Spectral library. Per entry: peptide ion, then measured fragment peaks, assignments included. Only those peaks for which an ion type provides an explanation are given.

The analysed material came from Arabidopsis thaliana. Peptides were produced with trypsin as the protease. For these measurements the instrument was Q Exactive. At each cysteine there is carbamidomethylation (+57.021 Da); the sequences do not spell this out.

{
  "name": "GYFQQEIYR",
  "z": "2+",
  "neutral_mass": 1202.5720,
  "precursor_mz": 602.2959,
  "ms2": [[451.270, 22, "y3"], [580.303, 35, "y4"], [691.335, 13, "y5-NH3"], [708.371, 100, "y5"], [819.402, 36, "y6-NH3"], [836.425, 93, "y6"], [983.495, 91, "y7"]]
}
Match confidence: 99%